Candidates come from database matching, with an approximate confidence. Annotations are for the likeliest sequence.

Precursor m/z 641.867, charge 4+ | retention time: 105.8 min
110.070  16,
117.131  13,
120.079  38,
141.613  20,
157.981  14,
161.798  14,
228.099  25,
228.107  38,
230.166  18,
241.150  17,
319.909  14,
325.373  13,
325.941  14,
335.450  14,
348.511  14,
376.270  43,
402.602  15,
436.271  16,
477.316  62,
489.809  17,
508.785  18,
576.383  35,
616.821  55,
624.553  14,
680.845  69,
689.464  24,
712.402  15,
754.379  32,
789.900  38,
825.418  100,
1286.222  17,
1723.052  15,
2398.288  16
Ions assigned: 120.079 -> imm(F); 230.166 -> tag ion; 376.270 -> y(1); 477.316 -> y(2); 508.785 -> b(5)++; 576.383 -> y(3); 616.821 -> b(7)++; 680.845 -> b(8)++; 689.464 -> y(4); 754.379 -> b(9)++; 789.900 -> b(10)++; 825.418 -> b(11)++
Assignment: [TMT6plex]-EAK[TMT6plex]NDSEQFAALLLVTK[TMT6plex], 99%
Molecular formula: C107[13C]12H197N24[15N]3O34
Explained intensity: 60%
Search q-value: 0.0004

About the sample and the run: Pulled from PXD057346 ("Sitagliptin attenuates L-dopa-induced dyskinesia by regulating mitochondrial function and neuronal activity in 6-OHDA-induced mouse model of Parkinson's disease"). Species of origin: Mus musculus. Peptides were generated by digestion with trypsin. These are HCD spectra acquired on Orbitrap Exploris 240.